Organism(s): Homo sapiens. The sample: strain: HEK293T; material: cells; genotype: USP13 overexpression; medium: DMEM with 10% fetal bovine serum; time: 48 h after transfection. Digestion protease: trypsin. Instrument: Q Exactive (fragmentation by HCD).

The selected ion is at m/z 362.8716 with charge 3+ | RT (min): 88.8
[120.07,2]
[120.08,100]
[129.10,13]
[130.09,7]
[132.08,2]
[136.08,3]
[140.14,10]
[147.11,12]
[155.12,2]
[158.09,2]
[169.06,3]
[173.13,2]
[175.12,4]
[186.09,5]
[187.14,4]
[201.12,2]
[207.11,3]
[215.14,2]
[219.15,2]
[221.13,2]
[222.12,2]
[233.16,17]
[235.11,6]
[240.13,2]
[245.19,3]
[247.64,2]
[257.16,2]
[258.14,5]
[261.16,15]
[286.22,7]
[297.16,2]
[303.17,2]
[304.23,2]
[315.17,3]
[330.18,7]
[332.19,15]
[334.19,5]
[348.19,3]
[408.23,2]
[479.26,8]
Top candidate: FLFSLFGQK
Reliability: 98%
Alternative assignments: none close
Molecular formula: C55H79N11O12
Calculated monoisotopic mass: 1085.5910 Da
Mass error: +1.8 ppm
Bond coverage: 5 of 8
Neutral mass: 1085.593 Da
Stretches of unproven order: F1-L2, S4-L5, G7-Q8
Ions assigned: 120.08 is F immonium, 129.10 is y1-H2O, 130.09 is y1-NH3, 147.11 is y1, 158.09 is int. GQ-CO, 173.13 is int. SL-CO, 186.09 is int. GQ, 201.12 is int. SL, 207.11 is int. FS-CO, 233.16 is a2, 235.11 is int. FS, 240.13 is y4++, 257.16 is y2-H2O, 258.14 is y2-NH3, 261.16 is b2, 315.17 is y3-NH3, 330.18 is int. LFS-H2O, 332.19 is y3, 348.19 is int. LFS, 408.23 is b3, 479.26 is y4